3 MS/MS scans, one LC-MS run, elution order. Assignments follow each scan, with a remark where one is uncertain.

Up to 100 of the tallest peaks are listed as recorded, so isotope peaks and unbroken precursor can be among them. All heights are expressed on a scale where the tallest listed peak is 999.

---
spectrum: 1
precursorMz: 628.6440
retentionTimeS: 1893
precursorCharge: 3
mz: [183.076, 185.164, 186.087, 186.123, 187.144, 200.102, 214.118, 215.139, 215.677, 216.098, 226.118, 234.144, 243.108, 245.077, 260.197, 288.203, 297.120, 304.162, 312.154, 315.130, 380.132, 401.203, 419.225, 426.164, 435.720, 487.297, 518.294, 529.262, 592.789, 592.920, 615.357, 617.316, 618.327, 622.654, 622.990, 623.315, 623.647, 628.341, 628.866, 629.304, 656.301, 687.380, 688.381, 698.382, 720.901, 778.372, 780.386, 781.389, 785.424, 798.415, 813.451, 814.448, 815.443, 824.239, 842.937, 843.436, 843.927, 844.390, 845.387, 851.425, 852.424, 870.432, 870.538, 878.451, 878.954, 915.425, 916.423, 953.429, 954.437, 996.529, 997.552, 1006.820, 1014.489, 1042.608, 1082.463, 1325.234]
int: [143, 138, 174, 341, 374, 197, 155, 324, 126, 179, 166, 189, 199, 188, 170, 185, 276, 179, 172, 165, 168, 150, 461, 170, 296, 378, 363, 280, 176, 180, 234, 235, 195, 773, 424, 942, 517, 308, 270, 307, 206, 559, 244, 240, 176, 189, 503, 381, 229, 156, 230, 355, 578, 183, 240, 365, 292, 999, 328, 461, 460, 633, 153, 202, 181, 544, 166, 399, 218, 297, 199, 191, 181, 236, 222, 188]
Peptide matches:
  LTDAQVGNAVAYM[+31.9898]VGQSK: fairly confident
PTMs: dioxidation on M13; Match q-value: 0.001
What each peak is: [(234.144, "y2"), (419.225, "y4"), (518.294, "y5"), (844.390, "y7"), (915.425, "y8"), (1014.489, "y9"), (215.139, "b2"), (401.203, "b4"), (529.262, "b5"), (870.432, "b9"), (312.154, "b3-18"), (187.144, "a2"), (243.108, "internal GNA"), (315.130, "internal DAQ"), (845.387, "y7 isotope"), (916.423, "y8 isotope")]

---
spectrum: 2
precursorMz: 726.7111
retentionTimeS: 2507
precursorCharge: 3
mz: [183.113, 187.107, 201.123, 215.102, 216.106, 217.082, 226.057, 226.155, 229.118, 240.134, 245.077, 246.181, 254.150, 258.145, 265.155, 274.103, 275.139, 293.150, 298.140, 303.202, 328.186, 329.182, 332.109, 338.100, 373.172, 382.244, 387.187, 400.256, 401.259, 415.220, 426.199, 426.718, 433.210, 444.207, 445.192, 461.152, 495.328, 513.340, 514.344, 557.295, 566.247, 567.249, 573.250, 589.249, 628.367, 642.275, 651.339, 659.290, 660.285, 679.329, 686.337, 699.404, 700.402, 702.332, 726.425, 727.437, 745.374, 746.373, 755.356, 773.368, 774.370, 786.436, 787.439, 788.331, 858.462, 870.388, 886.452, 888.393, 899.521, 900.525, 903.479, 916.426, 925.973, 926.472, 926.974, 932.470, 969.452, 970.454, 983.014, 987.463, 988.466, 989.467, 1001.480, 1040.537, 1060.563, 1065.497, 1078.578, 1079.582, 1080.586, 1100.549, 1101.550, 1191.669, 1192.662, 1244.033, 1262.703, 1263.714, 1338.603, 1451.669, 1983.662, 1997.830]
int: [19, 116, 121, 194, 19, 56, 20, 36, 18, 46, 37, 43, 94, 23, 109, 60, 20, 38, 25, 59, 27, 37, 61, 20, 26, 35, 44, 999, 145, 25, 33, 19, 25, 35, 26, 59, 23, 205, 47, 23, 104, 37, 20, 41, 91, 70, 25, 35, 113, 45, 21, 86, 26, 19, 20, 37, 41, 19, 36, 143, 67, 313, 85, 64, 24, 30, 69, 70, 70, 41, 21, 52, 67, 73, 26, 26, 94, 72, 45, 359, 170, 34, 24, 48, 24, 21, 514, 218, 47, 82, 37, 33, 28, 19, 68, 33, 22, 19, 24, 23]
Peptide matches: unassigned

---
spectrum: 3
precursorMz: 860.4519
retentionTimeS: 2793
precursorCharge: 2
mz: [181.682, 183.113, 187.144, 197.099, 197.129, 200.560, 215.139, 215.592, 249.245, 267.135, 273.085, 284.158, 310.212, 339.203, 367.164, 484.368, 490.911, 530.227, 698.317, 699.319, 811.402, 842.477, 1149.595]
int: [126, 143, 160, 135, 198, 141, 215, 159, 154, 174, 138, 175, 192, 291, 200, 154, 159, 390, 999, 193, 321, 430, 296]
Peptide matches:
  LTLENPLQLPAYM[+31.9898]GK: tentative
What each peak is: [(367.164, "y3"), (530.227, "y4"), (698.317, "y6"), (811.402, "y7"), (1149.595, "y10"), (215.139, "b2"), (197.129, "b2-18"), (310.212, "b3-18"), (187.144, "a2"), (339.203, "internal PLQ"), (699.319, "y6 isotope")]

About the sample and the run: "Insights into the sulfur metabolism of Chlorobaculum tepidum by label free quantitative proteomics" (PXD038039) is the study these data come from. In terms of species, the sample is from Chlorobaculum tepidum TLS. The peptides result from digestion with trypsin. Fragmentation was done with HCD.